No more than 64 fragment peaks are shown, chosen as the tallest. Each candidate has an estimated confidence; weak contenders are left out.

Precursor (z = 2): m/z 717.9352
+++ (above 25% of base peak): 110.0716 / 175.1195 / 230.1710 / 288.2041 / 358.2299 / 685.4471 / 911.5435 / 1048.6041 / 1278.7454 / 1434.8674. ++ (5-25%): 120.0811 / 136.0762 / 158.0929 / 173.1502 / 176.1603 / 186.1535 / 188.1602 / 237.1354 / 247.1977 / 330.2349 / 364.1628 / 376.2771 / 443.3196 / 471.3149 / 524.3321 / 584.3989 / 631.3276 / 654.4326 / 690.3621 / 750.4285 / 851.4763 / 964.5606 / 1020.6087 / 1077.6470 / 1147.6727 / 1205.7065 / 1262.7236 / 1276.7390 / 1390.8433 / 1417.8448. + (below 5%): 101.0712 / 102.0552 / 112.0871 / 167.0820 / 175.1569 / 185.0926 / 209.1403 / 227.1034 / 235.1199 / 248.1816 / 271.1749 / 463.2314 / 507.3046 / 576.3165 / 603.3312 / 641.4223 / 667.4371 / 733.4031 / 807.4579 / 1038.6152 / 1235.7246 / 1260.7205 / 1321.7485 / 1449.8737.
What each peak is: 101.0712: imm(Q), 102.0552: imm(E), 110.0716: imm(H), 112.0871: imm(R-NH3), 158.0929: y1-NH3, 175.1195: y1, 209.1403: int HV-CO, 227.1034: int PE, 230.1710: intact tag, 237.1354: int HV, 271.1749: y2-NH3, 288.2041: y2, 330.2349: a1, 358.2299: b1, 364.1628: int PEH, 443.3196: a2, 463.2314: int PEHV, 471.3149: b2, 507.3046: y4-NH3, 524.3321: y4, 576.3165: int PEHVL, 584.3989: b3, 667.4371: b4-H2O, 685.4471: b4, 733.4031: y6-NH3, 750.4285: y6, 851.4763: y7, 911.5435: b6, 964.5606: y8, 1020.6087: a7, 1048.6041: b7, 1077.6470: y9, 1147.6727: b8, 1434.8674: precursor
Top hit: (tmt)-QLLTPEHVLR, firm, 99%
Precursor error: +0.1 ppm
Bonds covered: 8 of 9
Protein's organism: Homo sapiens
Precursor neutral mass: 1433.856 Da

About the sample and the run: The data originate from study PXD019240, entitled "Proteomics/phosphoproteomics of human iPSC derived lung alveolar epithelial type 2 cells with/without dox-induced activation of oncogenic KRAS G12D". Sample from Homo sapiens. Conditions of this sample: strain: iPSC line with NKX2-1 GFP and SFTPC tdTomato reporters; material: iPSC-derived alveolar epithelial type 2 cells; genotype: doxycycline-inducible KRAS G12D in AAVS1; extract: whole proteome; tmt mix: doxycycline vs vehicle. Enzyme used for proteolysis: trypsin. The peptides were measured on Q Exactive HF-X. Charge deconvolution was applied to those fragments whose charge was readable.